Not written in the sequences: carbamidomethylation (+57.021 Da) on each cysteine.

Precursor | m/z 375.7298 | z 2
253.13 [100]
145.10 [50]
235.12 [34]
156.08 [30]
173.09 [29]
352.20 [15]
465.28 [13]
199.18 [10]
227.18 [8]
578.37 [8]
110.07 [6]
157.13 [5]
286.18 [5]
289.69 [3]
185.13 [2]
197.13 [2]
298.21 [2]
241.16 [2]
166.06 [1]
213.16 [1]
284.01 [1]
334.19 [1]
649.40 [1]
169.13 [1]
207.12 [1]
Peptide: TAIIVPH 99%
Mods: none
Calculated mass: 749.4436 Da
Share of listed intensity explained: 98%
Protein match: Beta-1,4-galactosyltransferase 3 (B4GALT3, O60512)
Residues: 125-131
Taxon: Homo sapiens
Precursor neutral mass: 749.445 Da
What each peak is: 110.07 = immonium H; 145.10 = a2; 156.08 = y1; 157.13 = int. AI-CO; 169.13 = int. VP-CO; 173.09 = b2; 185.13 = int. AI; 197.13 = int. VP; 199.18 = int. II-CO; 213.16 = int. IV; 227.18 = int. II; 235.12 = y2-H2O; 253.13 = y2; 286.18 = b3; 289.69 = y5 2+; 298.21 = int. AII; 334.19 = y3-H2O; 352.20 = y3; 465.28 = y4; 578.37 = y5; 649.40 = y6

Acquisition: The sample analysed here came from Homo sapiens. The method of fragmentation was HCD.